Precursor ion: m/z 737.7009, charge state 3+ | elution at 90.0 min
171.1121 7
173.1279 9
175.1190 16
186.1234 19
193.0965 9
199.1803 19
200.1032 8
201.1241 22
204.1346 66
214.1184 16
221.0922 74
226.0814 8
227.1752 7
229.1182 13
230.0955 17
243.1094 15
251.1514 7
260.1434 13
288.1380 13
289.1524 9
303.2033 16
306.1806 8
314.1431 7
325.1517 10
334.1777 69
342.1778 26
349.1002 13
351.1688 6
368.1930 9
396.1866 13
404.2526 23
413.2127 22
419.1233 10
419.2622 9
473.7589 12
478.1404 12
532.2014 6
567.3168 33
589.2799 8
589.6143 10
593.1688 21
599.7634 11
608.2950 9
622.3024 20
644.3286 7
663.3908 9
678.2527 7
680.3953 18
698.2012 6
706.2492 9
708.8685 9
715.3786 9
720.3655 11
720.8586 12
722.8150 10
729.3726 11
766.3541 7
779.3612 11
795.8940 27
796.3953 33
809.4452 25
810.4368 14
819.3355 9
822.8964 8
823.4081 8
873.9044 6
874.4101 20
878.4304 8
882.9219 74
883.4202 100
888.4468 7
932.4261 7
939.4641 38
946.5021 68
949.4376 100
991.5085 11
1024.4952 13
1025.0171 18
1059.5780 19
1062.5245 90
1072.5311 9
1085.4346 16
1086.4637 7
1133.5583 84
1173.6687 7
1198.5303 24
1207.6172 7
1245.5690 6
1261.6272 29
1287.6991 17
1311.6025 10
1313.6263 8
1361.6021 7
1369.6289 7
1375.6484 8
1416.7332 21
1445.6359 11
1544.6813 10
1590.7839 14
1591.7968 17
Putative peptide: YGIIC(+57.02)M(+57.02)EDLIHEIYTVGK (likely, 80%) or YGIIC(+57.02)ME(+57.02)DLIHEIYTVGK (long shot, 5%)
Protein match: Large ribosomal subunit protein uL30 (RPL7, P18124); Protein positions: 182-199
Ion assignments, taking the likeliest candidate:
y2	204.1346
y3	303.2033
y4	404.2526
y5	567.3168
y6	680.3953
y7	809.4452
y8	946.5021
y8++	473.7589
y9	1059.5780
y11	1287.6991
y12	1416.7332
y12++	708.8685
y14++	882.9219
y15++	939.4641
b2	221.0922
b3	334.1777
b12++	766.3541
b13++	822.8964
y2-H2O	186.1234
y14-H2O++	873.9044
y14-NH3++	874.4101
b5-H2O	589.2799
a2	193.0965
a3	306.1806
C(+57.02)M(+57.02)E internal	478.1404
C(+57.02)M(+57.02)ED internal	593.1688
y14++ iso1	883.4202

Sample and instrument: Origin (species): Homo sapiens. Sample details: material: anti-Flag immunoprecipitate from whole-cell lysate; extract: Flag affinity pull-down, SDS-PAGE gel bands. The sample was digested using trypsin. Instrument: Q Exactive HF, HCD.